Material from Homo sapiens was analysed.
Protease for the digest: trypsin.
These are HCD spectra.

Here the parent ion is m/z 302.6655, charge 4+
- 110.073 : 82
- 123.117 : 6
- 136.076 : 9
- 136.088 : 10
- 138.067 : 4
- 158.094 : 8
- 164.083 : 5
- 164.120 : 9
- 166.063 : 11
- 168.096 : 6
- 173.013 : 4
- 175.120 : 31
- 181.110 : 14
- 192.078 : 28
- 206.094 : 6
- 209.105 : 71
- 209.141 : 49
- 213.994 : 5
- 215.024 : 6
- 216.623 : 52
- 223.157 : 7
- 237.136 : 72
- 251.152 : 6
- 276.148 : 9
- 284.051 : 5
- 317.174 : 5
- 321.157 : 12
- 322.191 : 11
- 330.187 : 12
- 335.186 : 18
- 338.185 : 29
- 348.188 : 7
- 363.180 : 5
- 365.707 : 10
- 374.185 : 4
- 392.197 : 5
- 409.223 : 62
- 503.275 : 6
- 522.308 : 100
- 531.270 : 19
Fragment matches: [(175.120, "y1"), (338.185, "y2"), (409.223, "y3"), (522.308, "y4"), (330.187, "y5²⁺"), (365.707, "y6²⁺"), (237.136, "b2"), (158.094, "y1-NH3"), (321.157, "y2-NH3"), (392.197, "y3-NH3"), (276.148, "b3-H2O"), (363.180, "b4-H2O"), (531.270, "b6-H2O"), (209.141, "a2"), (181.110, "internal-AH-CO"), (209.105, "internal-AH"), (223.157, "internal-HL-CO"), (251.152, "internal-HL"), (322.191, "internal-AHL"), (110.073, "Imm-H"), (136.076, "Imm-Y")]
Best match: HVGSPAHLAYR
Probability correct: 0.99
Also possible: -
Modifications: none | Formula: C54H82N18O14 | Theoretical neutral mass: 1206.6258 Da | Error: +5.9 ppm | Explained intensity: 76% | Backbone bonds with an ion: 7 of 10 | Protein: Acetyl-coenzyme A thioesterase (ACOT12, Q8WYK0) | Location: 395-405 | Taxon: Homo sapiens